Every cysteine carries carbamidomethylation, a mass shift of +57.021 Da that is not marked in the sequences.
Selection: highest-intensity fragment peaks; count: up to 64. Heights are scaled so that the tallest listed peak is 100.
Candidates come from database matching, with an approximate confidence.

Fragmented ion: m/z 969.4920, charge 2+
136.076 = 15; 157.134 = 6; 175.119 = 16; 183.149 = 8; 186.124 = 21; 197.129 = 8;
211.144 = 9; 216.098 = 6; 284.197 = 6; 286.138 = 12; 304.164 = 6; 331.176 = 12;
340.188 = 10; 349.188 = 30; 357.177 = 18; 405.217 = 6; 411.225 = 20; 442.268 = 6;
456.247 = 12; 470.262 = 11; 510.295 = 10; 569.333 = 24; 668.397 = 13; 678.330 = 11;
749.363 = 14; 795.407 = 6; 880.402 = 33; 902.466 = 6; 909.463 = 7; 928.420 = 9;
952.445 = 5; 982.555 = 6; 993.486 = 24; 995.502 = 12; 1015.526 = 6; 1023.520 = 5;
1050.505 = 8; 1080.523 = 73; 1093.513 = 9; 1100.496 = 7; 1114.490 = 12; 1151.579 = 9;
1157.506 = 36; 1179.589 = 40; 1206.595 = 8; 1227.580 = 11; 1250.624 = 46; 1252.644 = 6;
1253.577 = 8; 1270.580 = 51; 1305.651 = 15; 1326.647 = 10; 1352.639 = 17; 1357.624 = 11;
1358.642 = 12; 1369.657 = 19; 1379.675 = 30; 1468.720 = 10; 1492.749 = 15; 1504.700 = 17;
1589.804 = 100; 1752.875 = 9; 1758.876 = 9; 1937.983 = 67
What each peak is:
m/z 175.119: y1 +R
m/z 304.164: y2 +E
m/z 678.330: y5 +TIC
m/z 749.363: y6 +A
m/z 880.402: y7 +M
m/z 993.486: y8 +I
m/z 1080.523: y9 +S
m/z 1179.589: y10 +V
m/z 1250.624: y11 +A
m/z 1379.675: y12 +E
m/z 1492.749: y13 +L
m/z 1589.804: y14 +P
m/z 795.407: y14++
m/z 1752.875: y15 +Y
m/z 186.124: b2 +GK
m/z 349.188: b3 +Y
m/z 331.176: b3-H2O
m/z 1937.983: p
m/z 183.149: int(PL-CO)
m/z 211.144: int(PL)
m/z 340.188: int(PLE)
m/z 411.225: int(PLEA)
m/z 510.295: int(PLEAV)
m/z 136.076: imm Y
Ranked matches:
1. GKYPLEAVSIMATICER | confident, 99%
Calculated mass: 1936.9751 Da
Mass error: -2.9 ppm
Explained intensity: 57%
Backbone bonds with an ion: 13 of 16
Measured neutral mass: 1936.969 Da
Order not shown by the fragments: G1-K2, T13-C15

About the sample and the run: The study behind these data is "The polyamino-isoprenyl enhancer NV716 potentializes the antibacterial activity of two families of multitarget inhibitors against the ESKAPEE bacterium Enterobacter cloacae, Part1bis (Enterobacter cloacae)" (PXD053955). The sample under study is from Enterobacter cloacae. Sample details: strain: ATCC 23355; material: cell lysate; extract: streptavidin enrichment of click-labelled proteins. The digesting enzyme was trypsin. Source instrument: Q Exactive Plus. Processing: isotope clusters collapsed and converted to charge 1; other peaks left as measured.